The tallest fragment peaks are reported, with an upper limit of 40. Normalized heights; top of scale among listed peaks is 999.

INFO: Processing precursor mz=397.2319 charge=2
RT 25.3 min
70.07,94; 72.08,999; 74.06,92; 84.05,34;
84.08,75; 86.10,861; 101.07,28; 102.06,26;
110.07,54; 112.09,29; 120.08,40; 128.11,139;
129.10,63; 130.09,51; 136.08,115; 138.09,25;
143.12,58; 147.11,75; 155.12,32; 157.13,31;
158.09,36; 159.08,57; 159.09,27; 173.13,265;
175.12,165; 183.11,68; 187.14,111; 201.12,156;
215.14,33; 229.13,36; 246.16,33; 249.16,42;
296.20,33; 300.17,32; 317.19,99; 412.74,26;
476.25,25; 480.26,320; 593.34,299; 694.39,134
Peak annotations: 72.08 (immonium V), 74.06 (immonium T), 86.10 (immonium L/I), 112.09 (immonium R-NH3), 136.08 (immonium Y), 158.09 (y1-NH3+), 173.13 (a2+), 175.12 (y1+), 183.11 (b2-H2O+), 187.14 (int TI-CO), 201.12 (b2+), 215.14 (int TI), 229.13 (y2-NH3+), 246.16 (y2+), 296.20 (b3-H2O+), 300.17 (y3-NH3+), 317.19 (y3+), 480.26 (y4+), 593.34 (y5+), 694.39 (y6+)
Candidates: {"VTIYAAR": "firm"}
Precursor error: -0.2 ppm
Share of listed intensity explained: 80%
Backbone bonds with an ion: 6 of 6
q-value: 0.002
Organism: Paracoccus denitrificans

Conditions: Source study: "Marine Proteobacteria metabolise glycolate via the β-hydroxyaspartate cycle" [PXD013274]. Sample from Paracoccus denitrificans PD1222. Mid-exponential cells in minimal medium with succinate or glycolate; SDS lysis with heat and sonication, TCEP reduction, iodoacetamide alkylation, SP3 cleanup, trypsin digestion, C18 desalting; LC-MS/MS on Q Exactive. Recorded for this sample: strain: PD1222; material: cells; time: mid-exponential phase; extract: SDS lysate, tryptic peptides (SP3). Proteins were cut into peptides with trypsin. Instrument of acquisition: Q Exactive.